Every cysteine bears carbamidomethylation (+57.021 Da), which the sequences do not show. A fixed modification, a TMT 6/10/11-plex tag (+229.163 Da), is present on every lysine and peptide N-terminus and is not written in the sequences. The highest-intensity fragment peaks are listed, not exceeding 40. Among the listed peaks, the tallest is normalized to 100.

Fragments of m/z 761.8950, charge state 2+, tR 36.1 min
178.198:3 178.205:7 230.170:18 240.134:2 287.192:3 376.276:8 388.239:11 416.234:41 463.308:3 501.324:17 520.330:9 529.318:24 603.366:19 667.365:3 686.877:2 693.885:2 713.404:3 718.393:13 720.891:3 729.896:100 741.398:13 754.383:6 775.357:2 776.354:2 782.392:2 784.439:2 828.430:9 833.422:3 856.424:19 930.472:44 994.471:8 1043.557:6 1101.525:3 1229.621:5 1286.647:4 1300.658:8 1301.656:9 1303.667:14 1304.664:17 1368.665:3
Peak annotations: 376.276 (y1); 463.308 (y2); 520.330 (y3); 667.365 (y4); 782.392 (y5); 994.471 (y7); 287.192 (b1); 416.234 (b2); 529.318 (b3); 741.398 (b5); 856.424 (b6); 603.366 (y4-CH4SO); 718.393 (y5-CH4SO); 833.422 (y6-CH4SO); 930.472 (y7-CH4SO); 1043.557 (y8-CH4SO); 388.239 (a2); 501.324 (a3); 713.404 (a5); 828.430 (a6); 729.896 (prec-CH4SO 2+); 230.170 (cleaved tag)
Candidate sequences:
* GEIPDDM(ox)GSK (confidence 0.99)
Calculated monoisotopic mass: 1521.7751 Da
Precursor error: +0.3 ppm
Protein match: Disks large homolog 1 (Dlg1, Q811D0)
Location: 669-678
Neutral mass: 1521.775 Da
Stretches of unproven order: P4-D5

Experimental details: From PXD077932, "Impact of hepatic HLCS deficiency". Source species: Mus musculus. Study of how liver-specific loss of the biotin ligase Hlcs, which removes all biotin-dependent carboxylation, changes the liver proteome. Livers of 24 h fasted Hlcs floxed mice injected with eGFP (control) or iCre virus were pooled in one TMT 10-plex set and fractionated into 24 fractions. Peptides were generated by digestion with trypsin. Instrument and fragmentation method: Orbitrap Fusion Lumos, HCD.